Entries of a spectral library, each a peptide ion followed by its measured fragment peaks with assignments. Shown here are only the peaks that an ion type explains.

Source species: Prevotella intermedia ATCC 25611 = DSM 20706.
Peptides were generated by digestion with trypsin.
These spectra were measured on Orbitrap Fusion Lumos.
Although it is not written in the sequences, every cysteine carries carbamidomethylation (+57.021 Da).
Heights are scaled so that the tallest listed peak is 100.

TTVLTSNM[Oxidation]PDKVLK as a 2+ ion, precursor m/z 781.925
• 284.160	100 b3-18
• 1148.595	66 y10
• 1084.597	57 y10-64
• 302.171	43 b3
• 749.926	38 parent-64^2
• 1261.675	34 y11
• 1047.547	32 y9
• 203.102	30 b2
• 699.440	28 y6
• 983.552	28 y9-64
• 185.092	27 b2-18
• 260.197	27 y2
• 680.880	24 y12^2
• 1197.688	19 y11-64
• 147.112	19 y1
• 175.107	18 a2
• 129.102	18 y1-18
• 130.086	16 y1-17
• 631.347	15 y11^2
• 1303.645	15 b12
• 960.517	13 y8
• 341.181	13 int(PDK)
• 487.361	10 y4
• 498.295	10 b5-18
• 574.800	10 y10^2
• 516.300	9 b5
• 415.255	9 b4
• 359.263	9 y3
• 553.332	8 int(PDKVL)
• 648.882	8 y12-64^2
• 397.243	8 b4-18
Confidence: firm

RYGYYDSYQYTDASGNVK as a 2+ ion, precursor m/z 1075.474
• 818.347	100 b6
• 1196.496	84 b9
• 1575.629	65 b12
• 136.075	51 imm(Y)
• 1359.560	49 b10
• 575.315	43 y6
• 147.112	41 y1
• 1068.435	40 b8
• 801.319	34 b6-17
• 129.102	33 y1-18
• 1332.582	30 y12
• 905.379	26 b7
• 504.276	26 y5
• 246.180	25 y2
• 1460.596	25 b11
• 130.086	24 y1-17
• 690.337	24 y7
• 1040.442	23 a8
• 1331.565	22 a10
• 598.750	21 b9^2
• 1066.469	21 parent-18^2
• 417.245	20 y4
Confidence: firm

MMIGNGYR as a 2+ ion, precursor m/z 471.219
• 679.351	100 y6
• 566.268	76 y5
• 235.093	55 a2
• 104.052	36 imm(M)
• 810.391	31 y7
• 136.075	28 imm(Y)
• 263.088	28 b2
• 86.096	17 imm(L/I)
• 175.119	12 y1
• 509.246	8 y4
• 217.137	7 int(MI-28)
• 549.241	6 y5-17
• 662.326	6 y6-17
• 395.203	5 y3
• 158.092	3 y1-17
• 492.220	3 y4-17
• 221.092	2 int(GY)
• 378.177	2 y3-17
• 321.155	2 y2-17
• 245.132	2 int(MI)
Confidence: firm

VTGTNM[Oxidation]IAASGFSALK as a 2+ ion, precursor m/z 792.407
• 851.461	100 y9
• 780.424	48 y8
• 964.545	41 y10
• 709.388	32 y7
• 201.123	15 b2
• 262.085	14 int(NM[Oxidation])
• 418.265	13 y4
• 1111.580	13 y11
• 129.102	13 y1-18
• 260.197	12 y2
• 622.355	12 y6
• 147.112	12 y1
• 1225.622	12 y12
• 173.128	11 a2
• 1161.621	10 y12-64
• 1047.582	9 y11-64
• 1383.682	8 y14
• 620.268	7 b6
• 331.234	7 y3
• 120.080	7 imm(F)
• 240.134	7 b3-18
• 420.154	7 int(GTNM[Oxidation])
• 833.450	6 y9-18
• 603.243	6 b6-17
• 130.086	6 y1-17
• 375.169	6 int(NM[Oxidation]I)
• 273.119	6 int(GTN)
• 1319.693	5 y14-64
• 456.209	5 b5-17
Confidence: firm

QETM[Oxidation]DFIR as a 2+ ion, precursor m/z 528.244
• 519.244	100 parent-18^2
• 86.097	68 imm(L/I)
• 550.302	68 y4
• 175.120	60 y1
• 435.274	43 y3
• 734.389	41 y6-64
• 120.081	40 imm(F)
• 288.205	33 y2
• 798.387	29 y6
• 399.697	19 y6^2
• 230.115	18 a2
• 633.338	16 y5-64
• 88.040	14 imm(D)
Confidence: firm

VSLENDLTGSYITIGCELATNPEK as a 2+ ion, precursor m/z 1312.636
• 1118.515	100 y10
• 1332.645	70 y12
• 373.208	49 y3
• 1752.846	38 y16
• 659.336	35 y6
• 588.299	28 y5
• 487.251	26 y4
• 1445.728	25 y13
• 1853.900	24 y17
• 1231.596	20 y11
• 1608.791	19 y14
• 772.417	19 y7
• 658.305	17 b6
• 1061.496	13 y9
• 472.205	13 int(LEND)
• 330.166	13 int(SLE)
• 282.181	12 b3-18
• 640.293	12 b6-18
• 641.278	10 b6-17
• 901.464	10 y8
• 243.134	10 int(LE)
• 341.110	10 int(END-18)
• 754.365	9 b7-17
• 460.185	9 int(IGCE)
• 359.119	9 int(END)
• 227.103	8 int(PE)
• 444.208	8 int(SLEN)
• 357.177	7 int(LEN)
• 230.076	7 int(ND)
• 215.140	7 int(LT)
• 343.160	7 int(NDL)
• 526.250	7 b5-17
Confidence: firm